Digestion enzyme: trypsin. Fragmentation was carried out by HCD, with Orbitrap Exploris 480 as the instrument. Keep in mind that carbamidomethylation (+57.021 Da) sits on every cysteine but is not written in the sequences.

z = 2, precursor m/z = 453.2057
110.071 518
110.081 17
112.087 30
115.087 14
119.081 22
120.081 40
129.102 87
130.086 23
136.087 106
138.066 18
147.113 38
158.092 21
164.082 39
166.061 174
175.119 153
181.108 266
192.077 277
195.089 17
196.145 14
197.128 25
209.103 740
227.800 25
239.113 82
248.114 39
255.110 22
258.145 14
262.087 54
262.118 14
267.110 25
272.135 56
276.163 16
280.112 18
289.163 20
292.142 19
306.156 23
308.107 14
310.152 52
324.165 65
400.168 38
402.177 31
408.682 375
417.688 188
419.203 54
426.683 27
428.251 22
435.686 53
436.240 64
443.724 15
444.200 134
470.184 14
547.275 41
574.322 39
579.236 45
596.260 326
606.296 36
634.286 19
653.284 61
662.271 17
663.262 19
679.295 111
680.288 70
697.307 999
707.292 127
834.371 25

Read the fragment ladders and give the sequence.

Precursor m/z 453.2057, charge 2+, neutral mass 904.397 Da.

From the C-terminus, the y series, with water plus one proton (19.018) as its origin:
y1 175.119: +156.101 = R
y2 289.163: +114.044 = N
y4 596.260: +307.097 = a gap that fits C(+57.02) + F (order open)
y5 697.307: +101.047 = T
y6 834.371: +137.064 = H
Delta mass, final y ion to intact peptide (MH+): 71.03 = A

b series read N-terminus first; origin at a proton (1.007):
b2 209.103: +208.096 = a gap that fits A + H (order open)
b3 310.152: +101.049 = T
b4 470.184: +160.032 = C(+57.02)
Gap from the last b ion to MH+ - H2O: 417.21 = a gap of unknown composition

Between the cleavages of b 470.184 and y 289.163, by the precursor mass: 147.06 = F

Peptide match AHTCFNR; calc. mass 904.397 Da.

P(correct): 0.99
Fragment matches:
110.071 → H immonium
112.087 → R-NH3 immonium
120.081 → F immonium
158.092 → y_1-NH3
175.119 → y_1
181.108 → a_2
209.103 → b_2
239.113 → internal HT
262.087 → internal TC
262.118 → internal FN
272.135 → y_2-NH3
280.112 → internal CF-CO
289.163 → y_2
292.142 → b_3-H2O
308.107 → internal CF
310.152 → b_3
408.682 → y_6-H2O(2+)
417.688 → y_6(2+)
419.203 → y_3-NH3
444.200 → prec-H2O(2+)
470.184 → b_4
579.236 → y_4-NH3
596.260 → y_4
679.295 → y_5-H2O
680.288 → y_5-NH3
697.307 → y_5
834.371 → y_6